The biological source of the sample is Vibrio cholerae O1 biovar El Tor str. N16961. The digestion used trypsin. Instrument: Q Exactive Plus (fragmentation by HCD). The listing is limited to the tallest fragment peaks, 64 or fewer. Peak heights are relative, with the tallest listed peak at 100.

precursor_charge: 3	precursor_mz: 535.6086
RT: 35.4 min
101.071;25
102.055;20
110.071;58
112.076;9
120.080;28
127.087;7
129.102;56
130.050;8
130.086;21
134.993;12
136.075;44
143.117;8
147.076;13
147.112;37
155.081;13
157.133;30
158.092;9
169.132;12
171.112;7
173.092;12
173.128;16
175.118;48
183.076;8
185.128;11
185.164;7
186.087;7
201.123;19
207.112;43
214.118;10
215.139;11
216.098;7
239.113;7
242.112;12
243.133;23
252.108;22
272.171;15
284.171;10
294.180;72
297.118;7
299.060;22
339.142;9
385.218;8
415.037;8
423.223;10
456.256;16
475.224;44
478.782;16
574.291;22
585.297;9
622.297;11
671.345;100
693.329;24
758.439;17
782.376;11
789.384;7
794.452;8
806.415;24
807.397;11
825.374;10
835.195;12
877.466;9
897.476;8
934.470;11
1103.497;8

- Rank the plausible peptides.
  ALQNHEIQPVGQDR
Estimated probability: 99%

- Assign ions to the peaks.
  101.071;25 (imm Q)
102.055;20 (imm E)
110.071;58 (imm H)
112.076;9 (?)
120.080;28 (?)
127.087;7 (?)
129.102;56 (?)
130.050;8 (?)
130.086;21 (?)
134.993;12 (?)
136.075;44 (?)
143.117;8 (?)
147.076;13 (?)
147.112;37 (?)
155.081;13 (?)
157.133;30 (a2)
158.092;9 (y1-17)
169.132;12 (?)
171.112;7 (?)
173.092;12 (?)
173.128;16 (?)
175.118;48 (y1)
183.076;8 (?)
185.128;11 (b2)
185.164;7 (?)
186.087;7 (?)
201.123;19 (?)
207.112;43 (?)
214.118;10 (?)
215.139;11 (?)
216.098;7 (?)
239.113;7 (?)
242.112;12 (?)
243.133;23 (?)
252.108;22 (?)
272.171;15 (?)
284.171;10 (?)
294.180;72 (?)
297.118;7 (?)
299.060;22 (?)
339.142;9 (?)
385.218;8 (?)
415.037;8 (?)
423.223;10 (?)
456.256;16 (?)
475.224;44 (y4)
478.782;16 (?)
574.291;22 (y5)
585.297;9 (?)
622.297;11 (?)
671.345;100 (y6)
693.329;24 (b6)
758.439;17 (?)
782.376;11 (y7-17)
789.384;7 (b7-17)
794.452;8 (?)
806.415;24 (b7)
807.397;11 (?)
825.374;10 (?)
835.195;12 (?)
877.466;9 (?)
897.476;8 (?)
934.470;11 (b8)
1103.497;8 (?)

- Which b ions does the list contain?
  b2, b6, b7 and b8.

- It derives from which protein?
  Regulatory protein LuxO (luxO, O87455), residues 309 to 322.